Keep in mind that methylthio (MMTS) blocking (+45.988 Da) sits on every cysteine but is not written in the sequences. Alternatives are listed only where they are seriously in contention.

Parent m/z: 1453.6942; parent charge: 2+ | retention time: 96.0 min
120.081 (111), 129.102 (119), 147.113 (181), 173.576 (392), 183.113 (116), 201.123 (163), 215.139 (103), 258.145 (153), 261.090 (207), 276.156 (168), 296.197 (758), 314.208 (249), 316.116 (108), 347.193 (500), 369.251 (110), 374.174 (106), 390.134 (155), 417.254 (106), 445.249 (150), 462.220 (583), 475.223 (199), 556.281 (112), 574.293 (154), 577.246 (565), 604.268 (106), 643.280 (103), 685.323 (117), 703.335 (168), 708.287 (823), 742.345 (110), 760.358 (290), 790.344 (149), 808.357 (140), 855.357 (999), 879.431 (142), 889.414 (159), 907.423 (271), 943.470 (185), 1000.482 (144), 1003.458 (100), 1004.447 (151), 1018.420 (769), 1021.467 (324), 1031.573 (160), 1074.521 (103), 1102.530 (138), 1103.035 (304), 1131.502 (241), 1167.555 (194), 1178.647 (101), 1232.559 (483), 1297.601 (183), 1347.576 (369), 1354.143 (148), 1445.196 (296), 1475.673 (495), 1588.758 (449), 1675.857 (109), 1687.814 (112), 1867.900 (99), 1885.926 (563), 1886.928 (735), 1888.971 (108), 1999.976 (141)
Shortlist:
1. VTLMEEGFNPTVIKDTLYFMDDAEK 0.99
Modifications: none
Formula: C130H200N28O43S2
Error: -0.9 ppm
Explained intensity: 88%
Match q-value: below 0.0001
From protein: Long-chain fatty acid transport protein 2 (Slc27a2, O35488)
Location: 576-600
Residues the ladder does not order: V1-T2, P10-T11
Interpreted peaks: y1 (147.11), y2 (276.16), y3 (347.19), y4 (462.22), y5 (577.25), y6 (708.29), y7 (855.36), y8 (1018.42), y9 (1131.50), y10 (1232.56), y11 (1347.58), y12 (1475.67), y13 (1588.76), y14 (1687.81), y16 (1885.93), y16^2+ (943.47), y17 (1999.98), y17^2+ (1000.48), y19^2+ (1102.53), b2 (201.12), b3 (314.21), b4 (445.25), b5 (574.29), b6 (703.34), b7 (760.36), b8 (907.42), b9 (1021.47), b17 (1888.97), y1-H2O (129.10), y2-H2O (258.15), y16-H2O (1867.90), b2-H2O (183.11), b3-H2O (296.20), b5-H2O (556.28), b6-H2O (685.32), b7-H2O (742.35), b8-H2O (889.41), b9-H2O (1003.46), b9-NH3 (1004.45), a4 (417.25), a8 (879.43), prec-NH3^2+ (1445.20), internal TL (215.14), internal ME (261.09), internal EEG (316.12), internal LME (374.17), internal MEE (390.13), internal TLME (475.22), immonium F (120.08), y19^2+ iso1 (1103.04), y16 iso1 (1886.93)

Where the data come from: The origin of the sample is Mus musculus. Sample details: material: lacrimal gland; strain: BALB/c; health: healthy control; time: 38 weeks of age; extract: urea lysate, S-Trap tryptic digest. The sample was digested using trypsin. Fragmentation was carried out by HCD, with Orbitrap Fusion ETD as the instrument.